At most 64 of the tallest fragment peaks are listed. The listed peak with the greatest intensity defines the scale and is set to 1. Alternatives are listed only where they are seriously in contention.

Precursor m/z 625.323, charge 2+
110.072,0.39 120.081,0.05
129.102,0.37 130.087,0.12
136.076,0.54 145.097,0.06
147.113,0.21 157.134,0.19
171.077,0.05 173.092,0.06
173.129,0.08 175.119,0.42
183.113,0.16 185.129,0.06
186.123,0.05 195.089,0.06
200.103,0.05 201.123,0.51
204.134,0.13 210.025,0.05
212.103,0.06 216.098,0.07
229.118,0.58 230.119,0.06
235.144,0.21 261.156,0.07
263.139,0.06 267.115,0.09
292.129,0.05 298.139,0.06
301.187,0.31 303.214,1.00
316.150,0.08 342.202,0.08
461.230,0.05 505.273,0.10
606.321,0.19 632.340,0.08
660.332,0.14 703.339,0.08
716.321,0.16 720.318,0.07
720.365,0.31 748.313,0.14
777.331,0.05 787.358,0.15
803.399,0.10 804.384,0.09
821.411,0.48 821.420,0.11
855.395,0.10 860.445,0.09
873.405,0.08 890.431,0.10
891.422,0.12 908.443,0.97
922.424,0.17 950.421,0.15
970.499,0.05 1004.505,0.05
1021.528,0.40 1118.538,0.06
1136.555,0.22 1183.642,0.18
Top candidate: LDLSTNTSDKR
How sure: 99%
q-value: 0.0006; Measured neutral mass: 1248.631 Da; Order taken from the database: S8-D9
Marked peaks: y(1)+ = 175.119, a(2)+ = 201.123, internal TN = 216.098, b(2)+ = 229.118, internal DLS-H2O = 298.139, y(2)+ = 303.214, internal DLS = 316.150, b(3)+ = 342.202, y(4)+ = 505.273, y(5)+ = 606.321, y(6)-NH3+ = 703.339, y(6)+ = 720.365, y(7)-H2O+ = 803.399, y(7)-NH3+ = 804.384, y(7)+ = 821.411, y(8)-H2O+ = 890.431, y(8)-NH3+ = 891.422, y(8)+ = 908.443, y(9)-NH3+ = 1004.505, y(9)+ = 1021.528, y(10)-H2O+ = 1118.538, y(10)+ = 1136.555

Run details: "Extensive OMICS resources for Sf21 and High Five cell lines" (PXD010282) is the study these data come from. Species in the dataset: Spodoptera frugiperda and Trichoplusia ni. Experimental condition: strain: Sf21; material: cells; extract: tryptic peptides, high pH reversed-phase prefractionated; method: MaxQuant Andromeda peak list, HCD FTMS. Digestion of the proteins employed trypsin. Multiply charged fragments may be listed at their singly charged m/z, since the data were charge-deconvoluted.